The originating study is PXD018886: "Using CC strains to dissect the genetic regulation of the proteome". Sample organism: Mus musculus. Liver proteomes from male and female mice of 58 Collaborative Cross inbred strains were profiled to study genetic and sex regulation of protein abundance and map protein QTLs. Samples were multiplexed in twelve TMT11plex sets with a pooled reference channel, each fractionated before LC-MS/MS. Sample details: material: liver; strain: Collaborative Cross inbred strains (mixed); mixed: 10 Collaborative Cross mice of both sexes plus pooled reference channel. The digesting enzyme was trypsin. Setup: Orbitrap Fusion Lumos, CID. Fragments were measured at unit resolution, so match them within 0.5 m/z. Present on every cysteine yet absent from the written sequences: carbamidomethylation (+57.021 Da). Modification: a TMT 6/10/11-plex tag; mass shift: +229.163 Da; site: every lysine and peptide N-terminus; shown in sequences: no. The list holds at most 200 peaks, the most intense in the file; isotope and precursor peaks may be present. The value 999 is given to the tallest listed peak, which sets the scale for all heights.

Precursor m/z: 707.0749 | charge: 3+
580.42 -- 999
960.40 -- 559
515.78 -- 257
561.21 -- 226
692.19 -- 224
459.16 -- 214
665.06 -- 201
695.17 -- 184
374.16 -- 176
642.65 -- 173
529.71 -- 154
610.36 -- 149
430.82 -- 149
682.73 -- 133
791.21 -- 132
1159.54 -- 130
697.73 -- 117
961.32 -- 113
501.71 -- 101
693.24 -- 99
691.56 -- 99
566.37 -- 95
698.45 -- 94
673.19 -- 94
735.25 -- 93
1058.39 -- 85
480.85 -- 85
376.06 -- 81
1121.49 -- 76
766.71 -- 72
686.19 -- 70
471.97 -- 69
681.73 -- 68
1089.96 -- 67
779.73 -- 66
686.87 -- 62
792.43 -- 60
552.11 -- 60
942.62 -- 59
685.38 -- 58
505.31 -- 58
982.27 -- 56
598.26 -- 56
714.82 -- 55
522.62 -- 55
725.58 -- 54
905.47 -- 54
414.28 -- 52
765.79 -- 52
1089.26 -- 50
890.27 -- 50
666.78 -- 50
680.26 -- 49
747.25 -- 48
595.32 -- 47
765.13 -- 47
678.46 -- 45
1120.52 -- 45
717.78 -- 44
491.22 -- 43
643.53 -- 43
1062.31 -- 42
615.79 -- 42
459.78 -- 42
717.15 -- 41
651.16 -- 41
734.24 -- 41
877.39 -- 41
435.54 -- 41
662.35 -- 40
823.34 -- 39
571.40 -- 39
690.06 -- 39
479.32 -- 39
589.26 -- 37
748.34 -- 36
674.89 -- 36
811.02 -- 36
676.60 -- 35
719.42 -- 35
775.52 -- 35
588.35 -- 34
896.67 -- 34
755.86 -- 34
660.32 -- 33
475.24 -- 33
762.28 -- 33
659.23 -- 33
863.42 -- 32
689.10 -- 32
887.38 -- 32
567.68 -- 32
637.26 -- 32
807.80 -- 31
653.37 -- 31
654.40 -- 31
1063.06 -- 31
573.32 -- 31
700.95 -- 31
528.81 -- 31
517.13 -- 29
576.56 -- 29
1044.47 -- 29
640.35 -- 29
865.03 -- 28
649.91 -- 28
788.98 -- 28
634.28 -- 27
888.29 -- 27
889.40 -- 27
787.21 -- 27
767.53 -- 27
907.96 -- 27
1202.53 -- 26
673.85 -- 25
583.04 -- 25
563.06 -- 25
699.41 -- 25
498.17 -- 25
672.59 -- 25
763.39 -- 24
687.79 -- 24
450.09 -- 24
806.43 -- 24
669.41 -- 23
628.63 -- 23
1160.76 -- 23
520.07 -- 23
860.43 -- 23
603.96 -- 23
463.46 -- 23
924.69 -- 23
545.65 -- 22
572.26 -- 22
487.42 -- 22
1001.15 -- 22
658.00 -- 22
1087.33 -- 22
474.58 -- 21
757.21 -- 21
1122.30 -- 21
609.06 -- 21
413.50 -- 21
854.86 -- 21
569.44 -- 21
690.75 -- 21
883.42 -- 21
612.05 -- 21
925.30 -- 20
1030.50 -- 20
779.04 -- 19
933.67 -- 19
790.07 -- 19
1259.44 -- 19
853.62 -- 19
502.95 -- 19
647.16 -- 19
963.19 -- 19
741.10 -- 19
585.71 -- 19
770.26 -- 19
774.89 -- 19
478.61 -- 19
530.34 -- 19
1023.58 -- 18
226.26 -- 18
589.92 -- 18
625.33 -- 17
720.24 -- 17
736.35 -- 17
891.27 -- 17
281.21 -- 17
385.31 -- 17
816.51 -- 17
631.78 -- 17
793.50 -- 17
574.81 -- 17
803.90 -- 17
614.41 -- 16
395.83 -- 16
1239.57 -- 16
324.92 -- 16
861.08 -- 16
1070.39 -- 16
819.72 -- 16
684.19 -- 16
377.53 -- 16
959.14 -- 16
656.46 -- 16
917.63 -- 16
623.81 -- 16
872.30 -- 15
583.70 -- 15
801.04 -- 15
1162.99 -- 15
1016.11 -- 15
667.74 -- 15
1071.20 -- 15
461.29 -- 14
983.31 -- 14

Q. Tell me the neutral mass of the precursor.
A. The neutral mass is 2118.203 Da, from (m/z − 1.00728) × 3.

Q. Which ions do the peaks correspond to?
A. 374.16 (b5²⁺); 376.06 (y1); 414.28 (b2); 430.82 (b6²⁺); 459.16 (b7²⁺); 480.85 (y6²⁺); 515.78 (b8²⁺); 580.42 (b9²⁺); 610.36 (b4); 634.28 (y3); 735.25 (y4); 736.35 (y4 M+1); 860.43 (b6); 960.40 (y6); 961.32 (y6 M+1); 1159.54 (b9); 1202.53 (y8)

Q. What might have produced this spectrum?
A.
* ALPVHLGLEPQTEEK 99%